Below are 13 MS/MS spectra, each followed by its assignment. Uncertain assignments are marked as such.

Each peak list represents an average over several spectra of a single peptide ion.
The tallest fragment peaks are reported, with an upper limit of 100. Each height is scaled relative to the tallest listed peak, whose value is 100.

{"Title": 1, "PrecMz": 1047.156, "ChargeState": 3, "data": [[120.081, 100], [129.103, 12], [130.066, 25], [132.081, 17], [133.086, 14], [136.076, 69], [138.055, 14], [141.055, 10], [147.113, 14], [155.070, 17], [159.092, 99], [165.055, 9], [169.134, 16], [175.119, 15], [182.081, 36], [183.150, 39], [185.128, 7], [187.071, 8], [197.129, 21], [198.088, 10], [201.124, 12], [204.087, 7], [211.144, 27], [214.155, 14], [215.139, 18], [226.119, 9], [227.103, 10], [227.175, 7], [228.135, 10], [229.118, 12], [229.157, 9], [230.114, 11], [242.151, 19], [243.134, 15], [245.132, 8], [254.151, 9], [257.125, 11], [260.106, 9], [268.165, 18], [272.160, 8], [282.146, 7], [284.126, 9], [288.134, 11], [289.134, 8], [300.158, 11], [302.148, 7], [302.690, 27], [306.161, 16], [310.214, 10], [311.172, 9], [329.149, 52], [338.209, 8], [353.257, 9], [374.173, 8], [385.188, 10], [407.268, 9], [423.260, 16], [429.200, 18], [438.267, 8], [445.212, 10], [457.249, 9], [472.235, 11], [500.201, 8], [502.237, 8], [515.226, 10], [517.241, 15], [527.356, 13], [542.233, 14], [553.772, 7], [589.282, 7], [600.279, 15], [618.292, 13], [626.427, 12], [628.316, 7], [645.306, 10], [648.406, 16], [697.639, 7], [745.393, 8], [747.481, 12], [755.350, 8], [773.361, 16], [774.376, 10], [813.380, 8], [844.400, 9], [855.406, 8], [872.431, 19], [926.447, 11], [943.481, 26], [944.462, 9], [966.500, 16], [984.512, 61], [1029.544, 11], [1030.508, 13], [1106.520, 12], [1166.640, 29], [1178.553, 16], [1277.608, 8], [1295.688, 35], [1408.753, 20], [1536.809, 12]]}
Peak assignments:
182.081: y1 +Y
329.149: y2 +F
515.226: y3 +W
288.134: b3 +VGM
517.241: b5 +TQ
645.306: b6 +Q
773.361: b7 +Q
872.431: b8 +V
943.481: b9 +A
1106.520: b10 +Y
813.380: y6-H2O
500.201: b5-NH3
755.350: b7-H2O
855.406: b8-NH3
926.447: b9-NH3
129.103: a2
242.151: internal-ALG
254.151: internal-LGT-H2O
272.160: internal-LGT
302.148: internal-PFG
374.173: internal-GTNT
385.188: internal-QQQ
445.212: internal-PLM[+15.9949]S
618.292: internal-PFGTNT
120.081: Imm-F
136.076: Imm-Y
159.092: Imm-W
774.376: b7 isotope
Putative IDs:
* VGMTQQQVAYALGTPLM[+15.9949]SDPFGTNTWFY, probability 0.90

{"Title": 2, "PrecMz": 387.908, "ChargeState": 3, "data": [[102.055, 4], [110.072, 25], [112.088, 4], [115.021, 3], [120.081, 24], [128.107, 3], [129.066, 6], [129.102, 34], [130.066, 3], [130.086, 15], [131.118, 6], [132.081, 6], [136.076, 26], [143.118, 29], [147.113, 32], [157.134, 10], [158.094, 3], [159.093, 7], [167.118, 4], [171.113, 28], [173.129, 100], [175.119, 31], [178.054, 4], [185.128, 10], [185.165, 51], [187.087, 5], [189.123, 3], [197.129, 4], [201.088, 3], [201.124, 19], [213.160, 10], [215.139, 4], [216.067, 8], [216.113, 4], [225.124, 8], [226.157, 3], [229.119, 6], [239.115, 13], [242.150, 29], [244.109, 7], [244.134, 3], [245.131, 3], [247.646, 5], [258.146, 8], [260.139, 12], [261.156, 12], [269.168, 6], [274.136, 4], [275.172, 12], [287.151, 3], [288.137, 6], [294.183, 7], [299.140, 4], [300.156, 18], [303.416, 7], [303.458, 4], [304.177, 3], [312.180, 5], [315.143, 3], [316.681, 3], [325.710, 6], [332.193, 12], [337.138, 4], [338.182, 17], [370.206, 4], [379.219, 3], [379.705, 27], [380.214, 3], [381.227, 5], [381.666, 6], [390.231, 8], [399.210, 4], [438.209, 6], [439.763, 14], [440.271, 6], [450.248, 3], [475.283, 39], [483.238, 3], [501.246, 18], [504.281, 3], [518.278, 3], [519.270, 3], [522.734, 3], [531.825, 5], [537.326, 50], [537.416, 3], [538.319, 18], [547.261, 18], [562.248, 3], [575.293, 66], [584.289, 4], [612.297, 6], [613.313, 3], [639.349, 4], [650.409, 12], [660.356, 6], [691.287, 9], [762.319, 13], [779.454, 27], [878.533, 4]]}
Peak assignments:
175.119: y1 +R
312.180: y2 +H
440.271: y3 +K
537.326: y4 +P
269.168: y4++
650.409: y5 +L
325.710: y5++
779.454: y6 +E
390.231: y6++
878.533: y7 +V
439.763: y7++
475.283: y8++ +A
531.825: y9++ +I
213.160: b2 +VI
158.094: y1-NH3
381.227: y6-H2O++
185.165: a2
300.156: internal-AVE
102.055: Imm-E
110.072: Imm-H
112.088: Imm-R-NH3
Putative IDs:
* VIAVELPKHR, probability 0.99

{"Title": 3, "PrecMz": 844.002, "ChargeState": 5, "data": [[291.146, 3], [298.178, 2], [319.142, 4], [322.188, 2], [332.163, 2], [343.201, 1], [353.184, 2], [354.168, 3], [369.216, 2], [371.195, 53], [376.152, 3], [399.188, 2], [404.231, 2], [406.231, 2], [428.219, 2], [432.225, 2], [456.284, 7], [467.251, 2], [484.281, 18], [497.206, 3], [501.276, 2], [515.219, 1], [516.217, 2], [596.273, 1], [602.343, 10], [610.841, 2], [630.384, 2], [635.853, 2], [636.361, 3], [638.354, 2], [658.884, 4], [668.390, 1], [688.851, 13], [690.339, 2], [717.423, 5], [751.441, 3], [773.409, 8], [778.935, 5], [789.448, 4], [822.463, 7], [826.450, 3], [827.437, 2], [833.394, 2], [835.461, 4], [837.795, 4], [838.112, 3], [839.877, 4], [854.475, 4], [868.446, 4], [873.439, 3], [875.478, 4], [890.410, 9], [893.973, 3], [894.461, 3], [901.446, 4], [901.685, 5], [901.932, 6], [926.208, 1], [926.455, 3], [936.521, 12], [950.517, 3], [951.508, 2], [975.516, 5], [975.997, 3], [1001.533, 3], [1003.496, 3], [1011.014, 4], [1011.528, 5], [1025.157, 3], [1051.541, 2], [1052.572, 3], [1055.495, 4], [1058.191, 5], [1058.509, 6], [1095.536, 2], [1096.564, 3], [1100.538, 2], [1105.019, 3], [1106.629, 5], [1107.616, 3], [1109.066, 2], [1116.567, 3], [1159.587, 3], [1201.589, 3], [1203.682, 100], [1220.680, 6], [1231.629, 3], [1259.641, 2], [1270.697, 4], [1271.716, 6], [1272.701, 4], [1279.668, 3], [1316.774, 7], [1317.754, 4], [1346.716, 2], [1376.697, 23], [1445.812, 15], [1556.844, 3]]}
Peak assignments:
630.384: y6
717.423: y7 +S
854.475: y8 +H
1001.533: y9 +F
501.276: y9++
1116.567: y10 +D
1279.668: y11 +Y
1376.697: y12 +P
688.851: y12++
1095.536: y29+++
1201.589: y33+++
515.219: b4
497.206: b4-H2O
596.273: b5-H2O
Putative IDs:
* TYYSVGGGFIVEEEHFGLSHDVETSVPYDFHSAGELLK, probability 0.90

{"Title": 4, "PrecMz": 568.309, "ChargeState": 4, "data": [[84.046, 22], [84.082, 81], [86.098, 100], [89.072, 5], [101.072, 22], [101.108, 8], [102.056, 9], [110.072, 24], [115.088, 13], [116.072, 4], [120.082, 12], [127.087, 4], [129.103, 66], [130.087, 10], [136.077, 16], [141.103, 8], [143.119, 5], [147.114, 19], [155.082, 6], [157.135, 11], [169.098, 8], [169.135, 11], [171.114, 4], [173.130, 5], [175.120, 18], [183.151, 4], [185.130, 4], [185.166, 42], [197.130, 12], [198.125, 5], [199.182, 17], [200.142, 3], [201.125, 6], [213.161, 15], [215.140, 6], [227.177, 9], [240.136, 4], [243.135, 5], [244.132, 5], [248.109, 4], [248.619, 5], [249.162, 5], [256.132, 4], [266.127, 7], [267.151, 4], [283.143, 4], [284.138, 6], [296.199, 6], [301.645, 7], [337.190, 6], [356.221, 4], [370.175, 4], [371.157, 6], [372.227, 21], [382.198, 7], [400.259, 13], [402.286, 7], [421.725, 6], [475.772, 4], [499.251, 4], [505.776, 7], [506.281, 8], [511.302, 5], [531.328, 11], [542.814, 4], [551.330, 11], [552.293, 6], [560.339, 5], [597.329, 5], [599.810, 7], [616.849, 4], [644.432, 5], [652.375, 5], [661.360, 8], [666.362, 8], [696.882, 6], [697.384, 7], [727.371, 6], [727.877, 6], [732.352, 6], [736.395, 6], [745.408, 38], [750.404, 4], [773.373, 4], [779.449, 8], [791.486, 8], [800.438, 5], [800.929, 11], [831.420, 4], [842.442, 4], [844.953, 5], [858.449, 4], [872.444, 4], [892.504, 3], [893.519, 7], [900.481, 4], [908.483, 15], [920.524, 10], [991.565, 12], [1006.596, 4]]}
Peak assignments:
175.120: y1 +R
402.286: y3 +KV
531.328: y4 +E
791.486: y6 +FI
920.524: y7 +E
991.565: y8 +A
560.339: y9++ +K
661.360: y11++ +SD
696.882: y12++ +A
745.408: y13++ +P
844.953: y15++ +AQ
213.161: b2 +VL
666.362: b19+++
551.330: y9-H2O++
736.395: y13-H2O++
800.438: y14-H2O++
800.929: y14-NH3++
900.481: y16-NH3++
185.166: a2
256.132: internal-PAS
283.143: internal-GPQ
370.175: internal-SGPQ
371.157: internal-PASD
499.251: internal-PASDK
84.046: Imm-E-H2O
84.082: Imm-K-NH3
86.098: Imm-L/I
101.072: Imm-Q
101.108: Imm-K
102.056: Imm-E
120.082: Imm-F
697.384: y12++ isotope
Putative IDs:
* VLSGPQAQPASDKAEFIEKVR, probability 0.99

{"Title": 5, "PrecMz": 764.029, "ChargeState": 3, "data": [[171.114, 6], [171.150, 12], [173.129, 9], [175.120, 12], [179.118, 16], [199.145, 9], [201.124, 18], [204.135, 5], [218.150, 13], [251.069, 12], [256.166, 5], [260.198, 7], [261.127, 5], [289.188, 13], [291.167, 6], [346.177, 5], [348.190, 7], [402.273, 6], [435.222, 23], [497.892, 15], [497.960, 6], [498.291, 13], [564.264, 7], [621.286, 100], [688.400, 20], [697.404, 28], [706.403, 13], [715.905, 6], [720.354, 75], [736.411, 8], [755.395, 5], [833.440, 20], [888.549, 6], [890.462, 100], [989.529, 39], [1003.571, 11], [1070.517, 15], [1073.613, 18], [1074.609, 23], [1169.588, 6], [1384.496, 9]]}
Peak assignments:
204.135: y2 +GK
291.167: y3 +S
348.190: y4 +G
435.222: y5 +S
564.264: y6 +E
720.354: y8 +VG
833.440: y9 +L
890.462: y10 +G
989.529: y11 +V
171.114: internal-GL
Putative IDs:
* VS[+79.9663]LQIN[+0.9840]RS[+79.9663]EIVGLVGESGSGK, probability 0.98

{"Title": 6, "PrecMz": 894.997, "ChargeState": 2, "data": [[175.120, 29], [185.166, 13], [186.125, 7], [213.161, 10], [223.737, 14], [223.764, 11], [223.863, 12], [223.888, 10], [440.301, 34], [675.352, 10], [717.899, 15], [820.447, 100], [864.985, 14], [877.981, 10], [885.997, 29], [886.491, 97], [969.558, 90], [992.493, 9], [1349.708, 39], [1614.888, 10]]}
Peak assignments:
175.120: y1 +R
820.447: y7
992.493: y9 +GD
1349.708: y12 +PFI
675.352: y12++
213.161: b2 +VI
440.301: b4 +AR
969.558: b9
1614.888: b15
185.166: a2
885.997: precursor-H2O++
886.491: precursor-NH3++
Putative IDs:
* VIARPFIGDKAGNFQR, probability 0.90

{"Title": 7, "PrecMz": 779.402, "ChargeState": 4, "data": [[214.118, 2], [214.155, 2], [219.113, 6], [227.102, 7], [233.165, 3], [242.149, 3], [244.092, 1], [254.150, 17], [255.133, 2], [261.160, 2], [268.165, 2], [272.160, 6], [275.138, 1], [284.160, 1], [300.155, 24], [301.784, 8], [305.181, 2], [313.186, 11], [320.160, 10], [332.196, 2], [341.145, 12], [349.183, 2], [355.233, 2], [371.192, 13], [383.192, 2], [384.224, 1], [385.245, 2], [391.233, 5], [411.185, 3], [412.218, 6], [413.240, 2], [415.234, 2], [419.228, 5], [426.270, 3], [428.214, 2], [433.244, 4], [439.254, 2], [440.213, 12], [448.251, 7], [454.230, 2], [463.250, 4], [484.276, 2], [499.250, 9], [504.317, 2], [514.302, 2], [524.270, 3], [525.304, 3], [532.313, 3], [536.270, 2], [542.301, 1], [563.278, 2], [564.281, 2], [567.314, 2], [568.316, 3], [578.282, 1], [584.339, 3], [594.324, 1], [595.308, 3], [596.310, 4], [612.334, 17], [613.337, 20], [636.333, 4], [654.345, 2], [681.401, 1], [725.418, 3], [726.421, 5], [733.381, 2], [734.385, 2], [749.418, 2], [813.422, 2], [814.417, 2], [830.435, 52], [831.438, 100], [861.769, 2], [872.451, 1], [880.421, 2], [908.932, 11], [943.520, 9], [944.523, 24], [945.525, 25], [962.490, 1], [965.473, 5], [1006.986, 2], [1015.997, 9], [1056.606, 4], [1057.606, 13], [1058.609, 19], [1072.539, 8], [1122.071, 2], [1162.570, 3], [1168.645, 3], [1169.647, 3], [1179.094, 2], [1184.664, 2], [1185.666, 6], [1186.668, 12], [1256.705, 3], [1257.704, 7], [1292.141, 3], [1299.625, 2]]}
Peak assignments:
305.181: y3 +TGK
463.250: y5 +SA
578.282: y6 +D
962.490: y9 +LRD
1162.570: y11 +AE
1299.625: y12 +H
880.421: y16++
908.932: y17++ +G
965.473: y18++ +I
1015.997: y19++ +T
1072.539: y20++ +L
1122.071: y21++ +V
1179.094: y22++ +N
1292.141: y24++ +PE
861.769: y24+++
272.160: b3 +VTA
419.228: b4 +F
532.313: b5 +L
872.451: b8 +PEN
1006.986: y19-H2O++
254.150: b3-H2O
514.302: b5-H2O
391.233: a4
504.317: a5
Putative IDs:
* VTAFLPENVLTIGGQFQHAELRDDSATGK, probability 0.99

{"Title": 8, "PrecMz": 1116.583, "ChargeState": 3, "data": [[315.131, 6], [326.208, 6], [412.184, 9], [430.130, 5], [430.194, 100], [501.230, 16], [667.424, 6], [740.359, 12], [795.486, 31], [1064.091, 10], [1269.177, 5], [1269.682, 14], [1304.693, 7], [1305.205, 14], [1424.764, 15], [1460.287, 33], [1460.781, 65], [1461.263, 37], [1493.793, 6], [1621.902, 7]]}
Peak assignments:
430.194: y4
501.230: y5 +A
740.359: y8 +PAA
667.424: b6
795.486: b7 +Q
1493.793: b15
1621.902: b16 +K
1269.177: b26++
1304.693: b27++ +A
315.131: y3-H2O
412.184: y4-H2O
1305.205: b27++ isotope
Putative IDs:
* VRNLLAQPAAGTTEAKPAPAPAPQADAPAAAPQGE, probability 0.60

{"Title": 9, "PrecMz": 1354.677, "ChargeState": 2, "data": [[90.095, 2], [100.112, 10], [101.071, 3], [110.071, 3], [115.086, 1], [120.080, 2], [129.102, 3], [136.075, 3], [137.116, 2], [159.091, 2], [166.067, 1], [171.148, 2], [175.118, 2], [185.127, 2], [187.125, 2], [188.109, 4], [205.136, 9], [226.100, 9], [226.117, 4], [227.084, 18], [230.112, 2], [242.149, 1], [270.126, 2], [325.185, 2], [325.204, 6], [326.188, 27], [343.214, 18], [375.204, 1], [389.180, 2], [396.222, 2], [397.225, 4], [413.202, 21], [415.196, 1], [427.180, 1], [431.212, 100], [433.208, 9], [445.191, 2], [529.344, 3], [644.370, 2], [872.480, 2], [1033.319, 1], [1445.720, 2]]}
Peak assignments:
175.118: y1 +R
529.344: y5
644.370: y6 +D
872.480: y8 +ID
1445.720: y15
101.071: Imm-Q
120.080: Imm-F
136.075: Imm-Y
Putative IDs:
* VCARYPQVAFQSSGGIGDIDDVAALR, probability 0.60

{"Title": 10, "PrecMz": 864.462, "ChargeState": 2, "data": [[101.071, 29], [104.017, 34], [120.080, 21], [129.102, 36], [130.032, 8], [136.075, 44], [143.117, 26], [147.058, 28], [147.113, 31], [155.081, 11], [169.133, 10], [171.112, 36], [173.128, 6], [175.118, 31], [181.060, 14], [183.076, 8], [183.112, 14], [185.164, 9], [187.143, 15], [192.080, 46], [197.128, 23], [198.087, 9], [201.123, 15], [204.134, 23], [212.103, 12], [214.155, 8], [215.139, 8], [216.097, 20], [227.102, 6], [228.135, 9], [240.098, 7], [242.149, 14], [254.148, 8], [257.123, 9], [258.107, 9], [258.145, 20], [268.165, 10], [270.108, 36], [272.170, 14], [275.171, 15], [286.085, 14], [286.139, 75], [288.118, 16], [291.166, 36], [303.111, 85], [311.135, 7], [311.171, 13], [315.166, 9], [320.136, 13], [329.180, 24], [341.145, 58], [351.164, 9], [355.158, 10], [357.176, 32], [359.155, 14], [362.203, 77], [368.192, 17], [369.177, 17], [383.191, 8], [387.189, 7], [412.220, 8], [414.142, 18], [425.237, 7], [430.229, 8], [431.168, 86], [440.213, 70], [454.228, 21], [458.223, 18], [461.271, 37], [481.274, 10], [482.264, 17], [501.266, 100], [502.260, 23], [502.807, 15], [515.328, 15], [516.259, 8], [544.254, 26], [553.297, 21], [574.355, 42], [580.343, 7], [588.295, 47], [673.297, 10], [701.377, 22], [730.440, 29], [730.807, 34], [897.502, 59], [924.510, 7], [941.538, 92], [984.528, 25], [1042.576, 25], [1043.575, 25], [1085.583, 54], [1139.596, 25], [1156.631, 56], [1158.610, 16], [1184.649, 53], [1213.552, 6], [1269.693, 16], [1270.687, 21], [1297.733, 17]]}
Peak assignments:
147.113: y1 +K
204.134: y2 +G
291.166: y3 +S
362.203: y4 +A
461.271: y5 +V
574.355: y6 +L
730.440: y8 +GV
941.538: y10 +PN
1042.576: y11 +T
1270.687: y13 +IN[+0.9840]
171.112: b2 +VA
286.139: b3 +D
357.176: b4 +A
458.223: b5 +T
129.102: y1-H2O
924.510: y10-NH3
1139.596: y12-H2O
440.213: b5-H2O
553.297: b6-H2O
143.117: a2
258.145: a3
329.180: a4
430.229: a5
198.087: internal-ASG-H2O
216.097: internal-ASG
258.107: internal-ADA
270.108: internal-DAT-H2O
288.118: internal-DAT
315.166: internal-VASG
359.155: internal-ADAT
368.192: internal-PNGV
481.274: internal-PNGVL
580.343: internal-PNGVLV
1043.575: y11 isotope
Putative IDs:
* VADATIN[+0.9840]TPNGVLVASGK, probability 0.95

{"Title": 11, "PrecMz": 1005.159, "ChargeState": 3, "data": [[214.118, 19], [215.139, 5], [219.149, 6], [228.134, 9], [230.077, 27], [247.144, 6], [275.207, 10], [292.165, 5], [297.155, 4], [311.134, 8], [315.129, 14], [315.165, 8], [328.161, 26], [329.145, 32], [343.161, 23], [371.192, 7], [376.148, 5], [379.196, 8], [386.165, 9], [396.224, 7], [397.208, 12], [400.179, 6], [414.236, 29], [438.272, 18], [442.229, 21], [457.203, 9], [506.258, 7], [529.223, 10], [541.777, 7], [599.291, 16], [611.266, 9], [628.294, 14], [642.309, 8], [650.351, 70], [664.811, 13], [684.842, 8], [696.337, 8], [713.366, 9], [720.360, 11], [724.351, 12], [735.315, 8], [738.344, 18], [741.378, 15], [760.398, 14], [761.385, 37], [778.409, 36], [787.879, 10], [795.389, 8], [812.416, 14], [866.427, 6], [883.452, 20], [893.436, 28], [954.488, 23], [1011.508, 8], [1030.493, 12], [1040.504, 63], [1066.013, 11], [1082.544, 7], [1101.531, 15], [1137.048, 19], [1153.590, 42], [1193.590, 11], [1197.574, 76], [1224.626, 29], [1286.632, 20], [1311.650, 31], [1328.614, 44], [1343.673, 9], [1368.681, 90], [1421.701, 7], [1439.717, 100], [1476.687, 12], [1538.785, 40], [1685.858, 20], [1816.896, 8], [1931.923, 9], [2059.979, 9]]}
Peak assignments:
275.207: y2 +KK
438.272: y3 +Y
650.351: y5 +PD
778.409: y6 +Q
893.436: y7 +D
1040.504: y8 +F
1153.590: y9 +I
1224.626: y10 +A
1311.650: y11 +S
1368.681: y12 +G
684.842: y12++
1439.717: y13 +A
720.360: y13++
1538.785: y14 +V
1685.858: y15 +F
1816.896: y16 +M
1931.923: y17 +D
2059.979: y19 +GA
1030.493: y19++
1066.013: y20++ +A
1101.531: y21++ +A
1137.048: y22++ +A
1193.590: y23++ +I
1286.632: y25++ +GE
214.118: b2 +VN
329.145: b3 +N[+0.9840]
442.229: b4 +I
628.294: b6 +GE
741.378: b7 +I
812.416: b8 +A
883.452: b9 +A
954.488: b10 +A
1011.508: b11 +G
1082.544: b12 +A
1197.574: b13 +D
1328.614: b14 +M
760.398: y6-H2O
761.385: y6-NH3
1421.701: y13-H2O
311.134: b3-H2O
611.266: b6-NH3
724.351: b7-NH3
795.389: b8-NH3
866.427: b9-NH3
414.236: a4
219.149: internal-FV-CO
228.134: internal-VAG
230.077: internal-NN[+0.9840]
247.144: internal-FV
292.165: internal-YK
315.129: internal-AGAD
315.165: internal-VAGS
343.161: internal-NN[+0.9840]I
371.192: internal-GEIA
376.148: internal-PDY
400.179: internal-NN[+0.9840]IG
Putative IDs:
* VNN[+0.9840]IGEIAAAGADMFVAGSAIFDQPDYKK, probability 0.85
* VN[+0.9840]NIGEIAAAGADMFVAGSAIFDQPDYKK, probability 0.15
Same sequence; the site is what is uncertain.

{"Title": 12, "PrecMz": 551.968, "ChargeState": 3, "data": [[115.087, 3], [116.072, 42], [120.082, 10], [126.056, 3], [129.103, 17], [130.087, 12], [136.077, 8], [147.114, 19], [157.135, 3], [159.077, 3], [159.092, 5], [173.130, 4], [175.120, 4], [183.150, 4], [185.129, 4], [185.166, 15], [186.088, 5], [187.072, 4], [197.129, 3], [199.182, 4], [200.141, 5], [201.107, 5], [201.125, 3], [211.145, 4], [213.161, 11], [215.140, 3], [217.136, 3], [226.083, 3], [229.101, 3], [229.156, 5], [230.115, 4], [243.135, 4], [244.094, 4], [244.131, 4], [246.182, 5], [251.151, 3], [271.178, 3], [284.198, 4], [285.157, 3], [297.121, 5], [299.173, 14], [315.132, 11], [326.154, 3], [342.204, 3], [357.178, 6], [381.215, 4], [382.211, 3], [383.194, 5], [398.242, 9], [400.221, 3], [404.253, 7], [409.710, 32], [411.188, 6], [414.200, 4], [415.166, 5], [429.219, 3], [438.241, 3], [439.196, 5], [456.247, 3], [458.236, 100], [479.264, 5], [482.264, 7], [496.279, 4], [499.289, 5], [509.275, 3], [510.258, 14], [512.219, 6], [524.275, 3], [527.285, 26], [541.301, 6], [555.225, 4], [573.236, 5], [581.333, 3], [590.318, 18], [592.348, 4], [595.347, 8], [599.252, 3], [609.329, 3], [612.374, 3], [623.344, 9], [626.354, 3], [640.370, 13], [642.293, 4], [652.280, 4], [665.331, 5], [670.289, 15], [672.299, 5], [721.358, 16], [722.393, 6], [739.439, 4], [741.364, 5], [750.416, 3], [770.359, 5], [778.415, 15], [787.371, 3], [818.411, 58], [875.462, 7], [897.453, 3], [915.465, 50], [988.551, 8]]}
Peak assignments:
147.114: y1 +K
246.182: y2 +V
404.253: y4 +SA
590.318: y6 +GE
721.358: y7 +M
818.411: y8 +P
409.710: y8++
915.465: y9 +P
458.236: y9++
213.161: b2 +VL
342.204: b3 +E
456.247: b4 +N
527.285: b5 +A
640.370: b6 +L
739.439: b7 +V
129.103: y1-H2O
130.087: y1-NH3
229.156: y2-NH3
897.453: y9-H2O
438.241: b4-H2O
509.275: b5-H2O
510.258: b5-NH3
623.344: b6-NH3
185.166: a2
499.289: a5
612.374: a6
157.135: internal-AL-CO
159.077: internal-SA
185.129: internal-AL
186.088: internal-NA
187.072: internal-GE
197.129: internal-VP
201.107: internal-PM-CO
215.140: internal-LE-CO
226.083: internal-EN-H2O
229.101: internal-PM
243.135: internal-LE
244.094: internal-EN
284.198: internal-ALV
297.121: internal-ENA-H2O
299.173: internal-NAL
315.132: internal-ENA
326.154: internal-PPM
357.178: internal-LEN
398.242: internal-NALV
415.166: internal-PMGE
512.219: internal-PPMGE
573.236: internal-PMGESA
599.252: internal-PPMGES
Putative IDs:
* VLENALVPPMGESAVK, probability 0.99

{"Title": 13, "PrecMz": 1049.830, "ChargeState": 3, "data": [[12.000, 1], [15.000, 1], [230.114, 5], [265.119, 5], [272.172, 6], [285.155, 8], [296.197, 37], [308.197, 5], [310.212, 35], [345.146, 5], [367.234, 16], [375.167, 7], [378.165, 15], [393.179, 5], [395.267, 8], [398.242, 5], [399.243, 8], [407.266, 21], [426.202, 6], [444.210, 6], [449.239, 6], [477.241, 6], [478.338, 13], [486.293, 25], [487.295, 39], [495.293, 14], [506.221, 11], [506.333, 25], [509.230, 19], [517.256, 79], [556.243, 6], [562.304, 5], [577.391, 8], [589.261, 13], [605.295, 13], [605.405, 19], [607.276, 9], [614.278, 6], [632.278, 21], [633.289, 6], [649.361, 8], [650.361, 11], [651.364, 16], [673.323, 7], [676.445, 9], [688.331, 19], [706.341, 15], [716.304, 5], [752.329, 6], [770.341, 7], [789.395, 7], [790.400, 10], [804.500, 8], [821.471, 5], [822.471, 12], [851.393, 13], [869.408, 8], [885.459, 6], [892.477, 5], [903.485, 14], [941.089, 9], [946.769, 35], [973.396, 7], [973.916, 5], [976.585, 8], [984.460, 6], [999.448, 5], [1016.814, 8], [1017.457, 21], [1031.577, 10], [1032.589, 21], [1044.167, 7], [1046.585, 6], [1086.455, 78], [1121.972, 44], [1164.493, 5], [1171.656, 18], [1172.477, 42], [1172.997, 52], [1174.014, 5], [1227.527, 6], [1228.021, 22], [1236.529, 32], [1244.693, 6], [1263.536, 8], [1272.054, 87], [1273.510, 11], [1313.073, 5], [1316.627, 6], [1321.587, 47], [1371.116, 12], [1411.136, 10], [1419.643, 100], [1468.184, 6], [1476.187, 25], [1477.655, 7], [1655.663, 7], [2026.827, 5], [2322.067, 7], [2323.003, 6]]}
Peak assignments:
272.172: y2 +PR
517.256: y5 +GGM
632.278: y6 +N[+0.9840]
1017.457: y9 +NRD
509.230: y9++
716.304: y13++
973.396: y17++
1086.455: y19++ +PE
1121.972: y20++ +A
1236.529: y22++ +QT
1272.054: y23++ +A
1321.587: y24++ +V
1371.116: y25++ +V
1419.643: y26++ +P
946.769: y26+++
1476.187: y27++ +L
984.460: y27+++
1016.814: y28+++ +P
310.212: b3 +VPL
407.266: b4 +P
506.333: b5 +V
605.405: b6 +V
676.445: b7 +A
804.500: b8 +Q
976.585: b10 +TA
999.448: y9-H2O
1227.527: y22-H2O++
1228.021: y22-NH3++
1263.536: y23-NH3++
1313.073: y24-NH3++
1411.136: y26-NH3++
478.338: a5
1044.167: precursor-NH3+++
230.114: internal-QT
296.197: internal-PVV
308.197: internal-PLP
367.234: internal-PVVA
398.242: internal-VVAQ
426.202: internal-APEQ
495.293: internal-PVVAQ
633.289: y6 isotope
Putative IDs:
* VPLPVVAQTAPEQQEENNADNRDN[+0.9840]GGMPR, probability 0.98

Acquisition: The sample originates from Escherichia coli. Frag. method: HCD.